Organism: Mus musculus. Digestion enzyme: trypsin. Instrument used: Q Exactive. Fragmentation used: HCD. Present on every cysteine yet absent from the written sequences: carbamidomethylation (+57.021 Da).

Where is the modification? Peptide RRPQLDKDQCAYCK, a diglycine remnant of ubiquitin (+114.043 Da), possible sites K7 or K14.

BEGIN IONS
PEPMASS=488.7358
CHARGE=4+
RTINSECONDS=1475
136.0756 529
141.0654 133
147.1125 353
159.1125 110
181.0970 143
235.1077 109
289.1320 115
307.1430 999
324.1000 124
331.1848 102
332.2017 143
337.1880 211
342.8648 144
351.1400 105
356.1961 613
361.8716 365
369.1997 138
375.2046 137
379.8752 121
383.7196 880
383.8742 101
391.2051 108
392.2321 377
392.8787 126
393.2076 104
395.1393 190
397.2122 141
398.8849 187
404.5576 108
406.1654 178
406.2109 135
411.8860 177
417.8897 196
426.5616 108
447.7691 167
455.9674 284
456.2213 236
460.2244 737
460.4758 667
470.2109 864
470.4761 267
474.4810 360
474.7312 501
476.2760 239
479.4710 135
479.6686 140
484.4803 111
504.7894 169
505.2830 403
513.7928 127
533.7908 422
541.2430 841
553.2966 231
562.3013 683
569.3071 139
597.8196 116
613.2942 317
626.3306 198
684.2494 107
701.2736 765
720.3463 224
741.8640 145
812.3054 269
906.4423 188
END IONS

Putting the modification on K7 matches y2+ at 307.1430, y3+ at 470.2109 and y4+ at 541.2430; putting it on K14 does not. Modification site K7, peptide RRPQLDK[GG]DQCAYCK.

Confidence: high, 99%
Peak identities:
136.08  imm Y
147.11  y1+
235.11  internal-AY
289.13  y2-H2O+
307.14  y2+
324.10  internal-YC
351.14  y5++
375.20  b8+++
383.72  b6++
395.14  internal-CAY
417.89  b9+++
470.21  y3+
484.48  p-NH3++++
504.79  b7++
541.24  y4+
553.30  b8-H2O++
562.30  b8++
626.33  b9++
684.25  y5-NH3+
701.27  y5+
741.86  b11++
812.31  y6-NH3+